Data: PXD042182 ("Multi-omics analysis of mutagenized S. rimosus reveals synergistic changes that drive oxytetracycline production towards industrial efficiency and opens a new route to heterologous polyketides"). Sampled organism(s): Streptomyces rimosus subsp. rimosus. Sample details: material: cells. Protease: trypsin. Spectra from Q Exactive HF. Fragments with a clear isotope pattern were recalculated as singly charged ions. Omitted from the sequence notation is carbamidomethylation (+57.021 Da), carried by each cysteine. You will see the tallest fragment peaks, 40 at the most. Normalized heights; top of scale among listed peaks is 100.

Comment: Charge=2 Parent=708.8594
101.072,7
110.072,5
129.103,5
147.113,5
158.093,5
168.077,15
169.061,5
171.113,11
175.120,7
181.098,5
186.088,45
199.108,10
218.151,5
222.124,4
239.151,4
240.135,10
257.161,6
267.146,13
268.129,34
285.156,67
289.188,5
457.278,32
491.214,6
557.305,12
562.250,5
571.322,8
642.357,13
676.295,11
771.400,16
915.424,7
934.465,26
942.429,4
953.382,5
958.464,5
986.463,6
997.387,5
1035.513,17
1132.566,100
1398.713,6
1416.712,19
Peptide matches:
  QGVPTYEANPAAAK - firm
Elemental formula: C62H97N17O21 | Precursor mass error: -0.2 ppm | Bonds covered: 11 of 13 | Protein: Transketolase (tkt, A0ABY3Z9W4) | Precursor neutral mass: 1415.704 Da
Fragment ions: 1132.57: y11, 285.16: b3, 186.09: b2, 268.13: b3-17, 457.28: y5, 934.47: y9, 1416.71: prec, 1035.51: y10, 771.40: y8, 168.08: b2-18, 642.36: y7, 267.15: b3-18, 171.11: int PT-28, 676.30: int PTYEAN, 199.11: int PT, 240.14: int PAA, 571.32: y6, 101.07: a1, 491.21: int PTYE, 257.16: a3, 158.09: a2, 562.25: int PTYEA, 147.11: y1, 218.15: y2, 289.19: y3, 169.06: b2-17, 129.10: y1-18, 181.10: int PT-18, 942.43: b9-18